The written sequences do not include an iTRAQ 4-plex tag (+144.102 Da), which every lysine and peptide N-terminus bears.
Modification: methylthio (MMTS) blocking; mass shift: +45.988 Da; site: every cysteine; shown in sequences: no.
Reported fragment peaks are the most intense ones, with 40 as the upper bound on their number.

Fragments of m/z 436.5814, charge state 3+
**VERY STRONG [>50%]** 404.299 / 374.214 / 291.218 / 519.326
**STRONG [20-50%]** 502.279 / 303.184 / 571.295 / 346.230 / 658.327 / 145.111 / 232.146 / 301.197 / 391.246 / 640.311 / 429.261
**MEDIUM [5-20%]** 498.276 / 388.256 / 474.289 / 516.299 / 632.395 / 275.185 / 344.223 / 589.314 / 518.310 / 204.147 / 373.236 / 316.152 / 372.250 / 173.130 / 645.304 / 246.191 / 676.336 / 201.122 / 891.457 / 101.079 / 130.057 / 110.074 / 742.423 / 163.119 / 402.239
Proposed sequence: SAAQSSIDIK
Estimated probability: 99%
Elemental formula: C50[13C]6H98N14[15N]2O19
Calculated mass: 1306.7336 Da
Intensity explained: 66%
Backbone bonds with an ion: 9 of 9
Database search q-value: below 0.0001
From protein: DNA-directed RNA polymerase subunit beta' (rpoC, A0A179B8W5)
Neutral mass: 1306.722 Da
Assignments:
tag ion	145.111
a1	204.147
b1	232.146
a2	275.185
y1	291.218
b2	303.184
internal SID	316.152
a3	346.230
b3	374.214
y2	404.299
b4	502.279
y3	519.326
b5-H2O	571.295
b5	589.314
b6-H2O	658.327
b6	676.336

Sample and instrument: Derived from Acidithiobacillus ferrooxidans ATCC 53993. Sample details: strain: ATCC 53993; material: cells; itraq mix: control (114), adapted to 100 mM CdSO4 (115), 60 min shock in 75 mM CdSO4 (116). The digest was prepared with trypsin. Spectra were acquired on TripleTOF 5600.